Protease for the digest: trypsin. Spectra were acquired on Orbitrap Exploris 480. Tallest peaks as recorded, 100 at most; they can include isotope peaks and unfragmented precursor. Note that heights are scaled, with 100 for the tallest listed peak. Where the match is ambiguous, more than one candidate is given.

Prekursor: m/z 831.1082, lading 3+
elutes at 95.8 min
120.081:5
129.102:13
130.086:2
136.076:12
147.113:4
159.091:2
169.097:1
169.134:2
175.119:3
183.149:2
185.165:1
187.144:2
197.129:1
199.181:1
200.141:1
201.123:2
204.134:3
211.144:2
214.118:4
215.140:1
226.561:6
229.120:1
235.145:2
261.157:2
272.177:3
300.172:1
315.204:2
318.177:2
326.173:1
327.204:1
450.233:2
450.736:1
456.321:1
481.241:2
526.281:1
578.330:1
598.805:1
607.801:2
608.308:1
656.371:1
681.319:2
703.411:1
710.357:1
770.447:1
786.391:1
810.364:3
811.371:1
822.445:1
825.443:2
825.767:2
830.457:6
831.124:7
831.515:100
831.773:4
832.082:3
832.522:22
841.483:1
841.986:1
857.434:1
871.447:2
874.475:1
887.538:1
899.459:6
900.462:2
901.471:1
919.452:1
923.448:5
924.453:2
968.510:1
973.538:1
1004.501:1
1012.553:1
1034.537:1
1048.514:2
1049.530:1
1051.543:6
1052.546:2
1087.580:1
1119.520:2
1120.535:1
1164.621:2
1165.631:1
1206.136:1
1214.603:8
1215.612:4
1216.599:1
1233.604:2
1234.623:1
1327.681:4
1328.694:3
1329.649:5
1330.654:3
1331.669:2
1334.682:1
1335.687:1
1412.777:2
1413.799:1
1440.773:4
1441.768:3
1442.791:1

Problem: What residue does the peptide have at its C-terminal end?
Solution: Lysine (K)

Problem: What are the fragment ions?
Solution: 129.102 y1-H2O, 130.086 y1-NH3, 136.076 immonium Y, 147.113 y1, 204.134 y2, 318.177 y3, 450.233 b8^2, 450.736 b8^2 M+1, 481.241 y4, 526.281 y9^2, 598.805 b11-H2O^2, 607.801 b11^2, 608.308 b11^2 M+1, 656.371 b6, 681.319 y6, 810.364 y7, 811.371 y7 M+1, 841.483 b15^2, 841.986 b15^2 M+1, 899.459 b8, 900.462 b8 M+1, 901.471 b8 M+2, 923.448 y8, 924.453 y8 M+1, 1012.553 b9, 1051.543 y9, 1052.546 y9 M+1, 1087.580 b19^2, 1164.621 y10, 1165.631 y10 M+1, 1214.603 b11, 1215.612 b11 M+1, 1327.681 b12, 1328.694 b12 M+1, 1412.777 a13, 1440.773 b13, 1441.768 b13 M+1

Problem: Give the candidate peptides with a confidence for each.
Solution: ALRDVTNELSDLIKLEAEYNGK [99%]

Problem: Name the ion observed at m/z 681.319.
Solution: m/z 681.319 is y6: the last 6 residues (AEYNGK), charge 1+.

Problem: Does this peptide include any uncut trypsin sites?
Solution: Missed cleavages: 2; C-terminal to R3 and K14.